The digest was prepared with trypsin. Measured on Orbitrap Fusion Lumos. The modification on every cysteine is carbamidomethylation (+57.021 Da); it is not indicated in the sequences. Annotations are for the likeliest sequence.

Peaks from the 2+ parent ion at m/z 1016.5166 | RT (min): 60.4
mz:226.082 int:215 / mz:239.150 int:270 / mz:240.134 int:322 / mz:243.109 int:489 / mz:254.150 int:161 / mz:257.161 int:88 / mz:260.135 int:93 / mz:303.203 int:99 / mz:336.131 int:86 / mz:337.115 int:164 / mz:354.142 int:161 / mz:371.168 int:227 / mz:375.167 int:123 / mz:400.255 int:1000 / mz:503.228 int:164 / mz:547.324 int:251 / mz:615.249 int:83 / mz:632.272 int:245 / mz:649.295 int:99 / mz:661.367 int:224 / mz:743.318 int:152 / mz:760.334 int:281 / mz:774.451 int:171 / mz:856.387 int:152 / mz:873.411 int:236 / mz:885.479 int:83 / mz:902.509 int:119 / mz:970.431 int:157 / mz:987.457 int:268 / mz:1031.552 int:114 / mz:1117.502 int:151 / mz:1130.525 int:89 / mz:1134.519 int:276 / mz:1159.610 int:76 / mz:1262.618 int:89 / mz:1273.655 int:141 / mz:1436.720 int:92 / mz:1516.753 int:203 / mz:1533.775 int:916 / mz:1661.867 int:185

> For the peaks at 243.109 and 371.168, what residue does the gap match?
Spacing 128.059 -> glutamine (Q), residue mass 128.059.

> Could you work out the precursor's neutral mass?
The m/z less the proton mass (1.00728), all multiplied by 2, is 2031.019 Da.

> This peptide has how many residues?
A total of 17 residues.

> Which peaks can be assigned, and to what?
{"226.082": "b(2)-NH3", "243.109": "b(2)", "254.150": "int(PGV)", "257.161": "int(QK)", "303.203": "y(3)", "354.142": "b(3)-NH3", "371.168": "b(3)", "375.167": "int(PYN)", "400.255": "y(4)", "503.228": "int(PYNQ)", "547.324": "y(5)", "632.272": "int(PYNQE)", "661.367": "y(6)", "774.451": "y(7)", "856.387": "b(7)-NH3", "885.479": "y(8)-NH3", "902.509": "y(8)", "1031.552": "y(9)", "1130.525": "b(9)", "1159.610": "y(10)", "1273.655": "y(11)", "1436.720": "y(12)", "1516.753": "y(13)-NH3", "1533.775": "y(13)", "1661.867": "y(14)"}

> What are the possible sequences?
1. NQQKPYNQEQLNFPGVK - 99%

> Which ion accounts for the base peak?
m/z 400.255 is y(4): the last 4 residues (PGVK), charge 1+.

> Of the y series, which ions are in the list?
y3, y4, y5, y6, y7, y8, y9, y10, y11, y12, y13 and y14.

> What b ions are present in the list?
b2, b3 and b9.